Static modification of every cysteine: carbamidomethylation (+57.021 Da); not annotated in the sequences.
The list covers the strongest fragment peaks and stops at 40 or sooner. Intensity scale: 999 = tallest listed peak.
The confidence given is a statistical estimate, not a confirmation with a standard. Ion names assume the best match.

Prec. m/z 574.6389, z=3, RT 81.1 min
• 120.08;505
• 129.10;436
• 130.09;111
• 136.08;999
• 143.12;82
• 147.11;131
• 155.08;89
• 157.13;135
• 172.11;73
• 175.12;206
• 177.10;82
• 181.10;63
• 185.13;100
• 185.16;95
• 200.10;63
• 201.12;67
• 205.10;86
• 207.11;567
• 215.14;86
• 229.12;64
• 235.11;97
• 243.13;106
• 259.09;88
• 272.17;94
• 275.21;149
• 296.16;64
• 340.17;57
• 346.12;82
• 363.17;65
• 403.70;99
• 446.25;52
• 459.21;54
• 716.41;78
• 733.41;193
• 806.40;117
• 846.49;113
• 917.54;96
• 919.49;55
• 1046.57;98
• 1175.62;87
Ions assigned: 147.11: y(1) +K; 275.21: y(2) +K; 733.41: y(6); 846.49: y(7) +L; 917.54: y(8) +A; 1046.57: y(9) +E; 1175.62: y(10) +E; 235.11: b(2) +AY; 363.17: b(3) +Q; 129.10: y(1)-H2O; 130.09: y(1)-NH3; 207.11: a(2); 157.13: internal AL-CO; 172.11: internal QA-CO; 185.13: internal AL; 200.10: internal QA; 201.12: internal LS; 215.14: internal LE-CO; 243.13: internal LE; 259.09: internal EE; 346.12: internal SEE; 459.21: internal LSEE; 136.08: Imm-Y
Candidates, best first:
  AYQALEEALSEEIKK | confident
PTMs: none; Explained intensity: 68%; Bonds covered: 9 of 14; Organism: Felis catus

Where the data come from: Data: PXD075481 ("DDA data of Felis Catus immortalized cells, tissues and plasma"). Material from Felis catus was analysed. Recorded for this sample: material: brain tissue; health: healthy. The protease here was trypsin. MS2 spectra: HCD, acquired on Q Exactive HF.